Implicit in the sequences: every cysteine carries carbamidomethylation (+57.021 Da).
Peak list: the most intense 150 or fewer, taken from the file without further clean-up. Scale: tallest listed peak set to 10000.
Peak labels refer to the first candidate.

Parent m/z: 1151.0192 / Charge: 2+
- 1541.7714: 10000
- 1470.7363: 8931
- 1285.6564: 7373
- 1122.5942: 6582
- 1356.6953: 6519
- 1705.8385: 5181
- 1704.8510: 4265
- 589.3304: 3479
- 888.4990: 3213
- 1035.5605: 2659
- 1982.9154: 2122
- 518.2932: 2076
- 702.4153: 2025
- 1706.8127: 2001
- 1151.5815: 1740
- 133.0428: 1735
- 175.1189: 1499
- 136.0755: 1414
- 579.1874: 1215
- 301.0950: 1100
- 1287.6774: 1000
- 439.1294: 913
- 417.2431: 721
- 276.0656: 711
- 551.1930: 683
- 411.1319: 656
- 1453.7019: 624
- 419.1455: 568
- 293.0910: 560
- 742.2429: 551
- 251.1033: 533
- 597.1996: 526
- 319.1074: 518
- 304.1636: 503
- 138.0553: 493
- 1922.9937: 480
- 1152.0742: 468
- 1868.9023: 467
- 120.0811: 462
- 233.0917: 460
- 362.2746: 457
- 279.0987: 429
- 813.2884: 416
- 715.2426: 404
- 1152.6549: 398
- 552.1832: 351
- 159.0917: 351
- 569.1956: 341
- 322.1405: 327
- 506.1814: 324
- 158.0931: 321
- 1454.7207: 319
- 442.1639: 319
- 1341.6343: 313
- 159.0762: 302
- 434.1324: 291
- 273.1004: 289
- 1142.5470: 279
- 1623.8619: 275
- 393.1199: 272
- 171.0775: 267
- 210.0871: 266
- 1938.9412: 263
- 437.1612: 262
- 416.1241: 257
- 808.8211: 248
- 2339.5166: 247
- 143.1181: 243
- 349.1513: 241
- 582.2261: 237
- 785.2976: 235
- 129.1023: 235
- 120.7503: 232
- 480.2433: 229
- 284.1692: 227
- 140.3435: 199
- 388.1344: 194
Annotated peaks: 175.1189 y1, 304.1636 y2, 417.2431 y3, 518.2932 y4, 589.3304 y5, 702.4153 y6, 888.4990 y7, 1035.5605 y8, 1122.5942 y9, 1285.6564 y10, 1356.6953 y11, 1470.7363 y12, 1541.7714 y13, 1704.8510 y14, 1982.9154 y16, 159.0762 b2, 319.1074 b3, 434.1324 b4, 597.1996 b5, 158.0931 y1-NH3, 1453.7019 y12-NH3, 301.0950 b3-H2O, 416.1241 b4-H2O, 579.1874 b5-H2O, 742.2429 b6-H2O, 813.2884 b7-H2O, 233.0917 internal YS-H2O, 251.1033 internal YS, 276.0656 internal CN(+0.98), 279.0987 internal N(+0.98)Y, 322.1405 internal AYS, 349.1513 internal YAN, 439.1294 internal CN(+0.98)Y, 442.1639 internal N(+0.98)YY, 120.0811 immonium F, 133.0428 immonium C(cam), 136.0755 immonium Y, 159.0917 immonium W
Proposed sequence: GTCN(+0.98)YYANAYSFWLATIER
How sure: very strong
Other contenders: none in contention
Monoisotopic mass: 2300.0208 Da
Cleavages seen: 17 of 18
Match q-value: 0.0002
Protein: Collagen alpha-1(IV) chain (COL4A1, P02462)
Location: 1620-1638
Protein's organism: Homo sapiens

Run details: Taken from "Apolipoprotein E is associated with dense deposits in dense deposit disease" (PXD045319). The sample derives from Homo sapiens. The sample: material: laser-microdissected glomeruli (FFPE kidney biopsy). The protease used was trypsin.